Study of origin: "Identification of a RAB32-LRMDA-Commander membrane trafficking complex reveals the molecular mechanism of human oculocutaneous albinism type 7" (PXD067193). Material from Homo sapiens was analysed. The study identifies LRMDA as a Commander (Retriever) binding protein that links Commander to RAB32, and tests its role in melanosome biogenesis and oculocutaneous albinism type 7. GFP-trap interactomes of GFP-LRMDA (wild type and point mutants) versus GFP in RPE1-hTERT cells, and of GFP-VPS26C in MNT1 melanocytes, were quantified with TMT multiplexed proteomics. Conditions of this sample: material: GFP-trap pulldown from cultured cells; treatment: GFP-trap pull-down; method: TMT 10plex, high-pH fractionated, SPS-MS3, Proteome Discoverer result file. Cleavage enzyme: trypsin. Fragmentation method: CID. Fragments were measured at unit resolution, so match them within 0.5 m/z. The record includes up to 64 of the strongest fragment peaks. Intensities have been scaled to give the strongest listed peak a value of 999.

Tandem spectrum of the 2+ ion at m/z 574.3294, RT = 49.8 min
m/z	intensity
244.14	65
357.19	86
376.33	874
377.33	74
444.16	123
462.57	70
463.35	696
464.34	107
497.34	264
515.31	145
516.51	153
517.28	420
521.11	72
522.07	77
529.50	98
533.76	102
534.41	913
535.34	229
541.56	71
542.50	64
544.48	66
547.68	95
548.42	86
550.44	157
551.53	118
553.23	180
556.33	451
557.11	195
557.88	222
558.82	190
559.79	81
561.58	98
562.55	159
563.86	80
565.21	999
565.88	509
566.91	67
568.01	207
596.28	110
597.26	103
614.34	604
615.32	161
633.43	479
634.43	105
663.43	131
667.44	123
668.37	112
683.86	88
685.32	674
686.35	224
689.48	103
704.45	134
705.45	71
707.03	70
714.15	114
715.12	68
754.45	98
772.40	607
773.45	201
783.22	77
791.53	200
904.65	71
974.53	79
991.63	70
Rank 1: DQLSAVASK(tmt) [near certain]
Mods: a TMT 6/10/11-plex tag on K9
Molecular formula: C46[13C]4H87N12[15N]O17
Share of listed intensity explained: 65%
Bond coverage: 7 of 8
Protein match: COMM domain-containing protein 9 (COMMD9, Q9P000)
Protein's organism: Homo sapiens
Measured neutral mass: 1146.644 Da
Residues whose order the peaks leave open: D1-Q2
Marked peaks: 376.33 [y1], 463.35 [y2], 534.41 [y3], 633.43 [y4], 704.45 [y5], 791.53 [y6], 904.65 [y7], 244.14 [b2], 357.19 [b3], 444.16 [b4], 515.31 [b5], 614.34 [b6], 685.32 [b7], 772.40 [b8], 497.34 [b5-H2O], 596.28 [b6-H2O], 667.44 [b7-H2O], 754.45 [b8-H2O], 517.28 [y8++ or y3-NH3], 565.21 [parent-H2O++], 377.33 [y1 M+1], 464.34 [y2 M+1], 535.34 [y3 M+1], 615.32 [b6 M+1], 634.43 [y4 M+1], 686.35 [b7 M+1], 705.45 [y5 M+1], 773.45 [b8 M+1]